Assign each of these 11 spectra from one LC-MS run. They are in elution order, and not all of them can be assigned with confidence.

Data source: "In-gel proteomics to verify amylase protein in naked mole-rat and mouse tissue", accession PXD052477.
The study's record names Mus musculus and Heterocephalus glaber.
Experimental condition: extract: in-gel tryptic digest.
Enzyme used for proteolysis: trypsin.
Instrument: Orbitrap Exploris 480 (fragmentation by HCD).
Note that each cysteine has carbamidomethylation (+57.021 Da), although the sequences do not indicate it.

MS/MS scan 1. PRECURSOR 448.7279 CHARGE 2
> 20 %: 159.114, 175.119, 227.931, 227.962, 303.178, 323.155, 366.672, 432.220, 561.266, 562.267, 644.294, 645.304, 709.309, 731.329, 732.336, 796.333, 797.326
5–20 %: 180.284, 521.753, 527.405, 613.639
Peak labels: none
Possible peptides: not identified

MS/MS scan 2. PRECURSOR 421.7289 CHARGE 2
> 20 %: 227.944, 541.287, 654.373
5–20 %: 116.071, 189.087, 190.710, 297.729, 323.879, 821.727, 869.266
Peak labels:
541.29,y5
654.37,y6
189.09,b2
Possible peptides:
- STLGATHR (prob. 0.75)

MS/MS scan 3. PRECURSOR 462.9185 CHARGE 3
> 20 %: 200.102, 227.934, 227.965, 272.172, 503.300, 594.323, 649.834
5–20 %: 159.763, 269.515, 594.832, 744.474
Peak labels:
503.30,y4
744.47,y6
594.32,y10²⁺
200.10,b2
649.83,y11-NH3²⁺
Possible peptides:
- AQNEAEKLAKER (prob. 0.75)

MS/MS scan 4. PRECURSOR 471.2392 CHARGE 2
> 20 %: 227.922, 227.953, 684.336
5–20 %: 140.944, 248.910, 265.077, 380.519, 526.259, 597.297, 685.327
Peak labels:
526.26,y4
597.30,y5
684.34,y6
Possible peptides:
- ASVSATSYR (prob. 0.90)
Monoisotopic mass: 940.4614 Da; Bonds covered: 3 of 8; Protein: Peripherin isoform X3 (Prph, A0AAX6PZ73); Protein's organism: Heterocephalus glaber; Stretches of unproven order: A1-V3, T6-R9

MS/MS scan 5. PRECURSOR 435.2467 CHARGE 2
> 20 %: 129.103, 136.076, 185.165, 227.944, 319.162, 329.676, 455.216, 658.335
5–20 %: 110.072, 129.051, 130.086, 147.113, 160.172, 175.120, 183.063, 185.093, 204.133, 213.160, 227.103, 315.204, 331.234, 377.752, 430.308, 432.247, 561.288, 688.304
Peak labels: none
Possible peptides: unknown

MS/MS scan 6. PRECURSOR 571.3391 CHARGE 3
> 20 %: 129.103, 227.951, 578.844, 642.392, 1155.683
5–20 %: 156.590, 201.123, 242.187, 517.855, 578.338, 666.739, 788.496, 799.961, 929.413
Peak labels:
788.50,y7
1155.68,y11
578.34,y11²⁺
642.39,y12²⁺
799.96,y15²⁺
201.12,b2
129.10,y1-H2O
Possible peptides:
- ISDIKPAAQEALKTVK (prob. 0.90)
Monoisotopic mass: 1710.9880 Da; Bonds covered: 5 of 15; Protein: Isoleucine--tRNA ligase, mitochondrial (Iars2, A0AAX6RWD2); Protein's organism: Heterocephalus glaber; Stretches of unproven order: D3-I4, P6-Q9, E10-K16

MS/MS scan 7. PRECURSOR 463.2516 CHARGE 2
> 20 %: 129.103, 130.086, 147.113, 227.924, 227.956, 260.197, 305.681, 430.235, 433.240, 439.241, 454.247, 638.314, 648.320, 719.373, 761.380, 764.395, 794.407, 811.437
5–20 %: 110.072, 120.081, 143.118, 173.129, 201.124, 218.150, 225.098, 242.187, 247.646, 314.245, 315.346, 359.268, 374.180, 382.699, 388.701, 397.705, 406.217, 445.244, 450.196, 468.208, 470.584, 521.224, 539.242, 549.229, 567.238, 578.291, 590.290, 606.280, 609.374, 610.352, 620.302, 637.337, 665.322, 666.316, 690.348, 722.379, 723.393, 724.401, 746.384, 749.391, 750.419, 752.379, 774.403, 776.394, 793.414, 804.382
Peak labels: none
Possible peptides: no confident match

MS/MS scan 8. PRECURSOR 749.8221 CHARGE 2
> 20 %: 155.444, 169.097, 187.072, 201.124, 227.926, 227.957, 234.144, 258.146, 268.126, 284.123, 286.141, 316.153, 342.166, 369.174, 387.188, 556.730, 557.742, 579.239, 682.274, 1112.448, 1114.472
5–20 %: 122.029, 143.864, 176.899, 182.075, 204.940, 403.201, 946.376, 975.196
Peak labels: none
Possible peptides: unassigned

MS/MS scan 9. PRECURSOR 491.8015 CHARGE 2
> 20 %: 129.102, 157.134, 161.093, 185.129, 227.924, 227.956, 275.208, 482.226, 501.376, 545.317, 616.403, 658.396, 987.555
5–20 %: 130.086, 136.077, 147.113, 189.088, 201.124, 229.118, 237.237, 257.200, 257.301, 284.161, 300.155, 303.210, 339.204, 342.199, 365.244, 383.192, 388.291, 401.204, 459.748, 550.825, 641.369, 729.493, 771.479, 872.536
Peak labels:
147.11,y1
275.21,y2
388.29,y3
501.38,y4
616.40,y5
729.49,y6
365.24,y6²⁺
482.23,b5
129.10,y1-H2O
130.09,y1-NH3
257.20,y2-H2O
300.16,internal ALD
Possible peptides:
- (-17.03)-QAALDLIKK (prob. 0.98)
Monoisotopic mass: 981.5859 Da; Bonds covered: 6 of 8; Stretches of unproven order: Q1-A3
Another precursor seems to contribute: TSIAIDTIINQKR (3+, m/z 491.62): b2 189.09, y4 545.32, y5 658.40, y6 771.48, y7 872.54, y8 987.56

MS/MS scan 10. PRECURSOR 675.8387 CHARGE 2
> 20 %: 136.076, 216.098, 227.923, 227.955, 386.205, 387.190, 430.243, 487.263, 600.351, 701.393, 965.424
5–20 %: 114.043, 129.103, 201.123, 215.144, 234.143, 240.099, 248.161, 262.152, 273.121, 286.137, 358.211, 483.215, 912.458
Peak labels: none
Possible peptides: none found

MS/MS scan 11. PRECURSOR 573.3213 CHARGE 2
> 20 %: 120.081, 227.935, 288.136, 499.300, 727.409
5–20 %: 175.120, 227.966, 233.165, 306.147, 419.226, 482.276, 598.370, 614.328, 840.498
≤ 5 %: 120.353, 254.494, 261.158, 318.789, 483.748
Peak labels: none
Possible peptides: unassigned